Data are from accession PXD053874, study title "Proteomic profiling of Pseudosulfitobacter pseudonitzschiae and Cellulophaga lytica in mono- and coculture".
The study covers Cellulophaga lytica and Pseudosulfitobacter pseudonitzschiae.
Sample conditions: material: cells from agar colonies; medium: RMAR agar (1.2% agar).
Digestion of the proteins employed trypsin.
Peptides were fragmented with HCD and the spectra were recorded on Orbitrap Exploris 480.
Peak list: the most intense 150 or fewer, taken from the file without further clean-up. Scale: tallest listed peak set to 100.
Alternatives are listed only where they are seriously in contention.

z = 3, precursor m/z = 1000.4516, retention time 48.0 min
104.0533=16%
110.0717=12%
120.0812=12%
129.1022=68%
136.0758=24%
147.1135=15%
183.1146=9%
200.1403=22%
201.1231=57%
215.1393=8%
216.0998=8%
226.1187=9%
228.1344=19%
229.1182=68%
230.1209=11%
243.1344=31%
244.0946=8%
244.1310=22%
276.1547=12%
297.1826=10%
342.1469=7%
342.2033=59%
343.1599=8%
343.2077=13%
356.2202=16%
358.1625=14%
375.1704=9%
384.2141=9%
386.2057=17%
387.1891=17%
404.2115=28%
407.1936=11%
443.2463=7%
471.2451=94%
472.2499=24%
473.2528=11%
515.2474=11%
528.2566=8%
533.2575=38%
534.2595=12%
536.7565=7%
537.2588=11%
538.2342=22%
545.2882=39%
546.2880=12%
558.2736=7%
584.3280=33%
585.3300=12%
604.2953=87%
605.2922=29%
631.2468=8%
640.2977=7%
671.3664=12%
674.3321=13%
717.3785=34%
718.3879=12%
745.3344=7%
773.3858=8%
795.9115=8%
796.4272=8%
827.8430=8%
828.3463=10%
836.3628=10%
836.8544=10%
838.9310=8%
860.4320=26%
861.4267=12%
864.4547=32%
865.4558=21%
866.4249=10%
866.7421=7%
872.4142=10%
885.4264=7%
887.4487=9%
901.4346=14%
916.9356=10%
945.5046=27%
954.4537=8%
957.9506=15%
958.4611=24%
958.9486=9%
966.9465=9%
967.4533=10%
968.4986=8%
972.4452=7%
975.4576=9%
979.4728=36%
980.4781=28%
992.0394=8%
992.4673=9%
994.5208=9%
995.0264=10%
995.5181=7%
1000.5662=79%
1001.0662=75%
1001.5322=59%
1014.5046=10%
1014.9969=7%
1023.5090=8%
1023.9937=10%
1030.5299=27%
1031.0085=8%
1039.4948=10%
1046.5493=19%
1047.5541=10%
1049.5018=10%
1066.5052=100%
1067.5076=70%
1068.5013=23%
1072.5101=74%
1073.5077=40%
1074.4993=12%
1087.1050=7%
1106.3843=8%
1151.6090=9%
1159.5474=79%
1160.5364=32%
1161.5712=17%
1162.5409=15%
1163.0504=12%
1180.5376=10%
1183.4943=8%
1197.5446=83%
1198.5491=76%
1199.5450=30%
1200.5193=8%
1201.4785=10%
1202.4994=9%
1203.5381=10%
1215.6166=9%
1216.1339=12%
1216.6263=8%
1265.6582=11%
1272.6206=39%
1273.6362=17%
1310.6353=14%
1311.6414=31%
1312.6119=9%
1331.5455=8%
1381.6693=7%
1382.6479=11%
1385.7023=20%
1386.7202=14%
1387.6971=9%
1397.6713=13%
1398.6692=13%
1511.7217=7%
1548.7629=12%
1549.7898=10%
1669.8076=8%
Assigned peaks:
mz,ion
104.0533,immonium M
120.0812,immonium F
129.1022,y1-H2O
147.1135,y1
201.1231,a2
215.1393,int. LE-CO
216.0998,int. TN
229.1182,b2
230.1209,b2 iso1
243.1344,int. LE
276.1547,y2
342.2033,b3
343.2077,b3 iso1
356.2202,int. LLE
386.2057,y3-H2O
387.1891,y3-NH3
404.2115,y3
471.2451,b4
472.2499,b4 iso1
473.2528,b4 iso2
515.2474,y4-H2O
533.2575,y4
534.2595,y4 iso1
584.3280,b5
585.3300,b5 iso1
604.2953,y5
671.3664,b6
717.3785,y6
718.3879,y6 iso1
864.4547,y7
865.4558,y7 iso1
954.4537,b9-H2O
972.4452,b9
979.4728,y8
980.4781,y8 iso1
1066.5052,y9
1067.5076,y9 iso1
1197.5446,y10
1198.5491,y10 iso1
1199.5450,y10 iso2
1310.6353,y11
1397.6713,y12
1398.6692,y12 iso1
1511.7217,y13
Match: DLLELSDDANDEGTNSLMSDFIAEQEK [99%]
Modified residues: none
Molecular formula: C124H195N31O53S
Calculated mass: 2998.3237 Da
Error: +3.1 ppm
Share of listed intensity explained: 46%
Bond coverage: 19 of 26
Protein: Ferritin Dps family protein (Celly_2509, F0RI45)
Measured neutral mass: 2998.333 Da
Order not fixed by the main ion series: D1-L2, D7-A9, N10-T14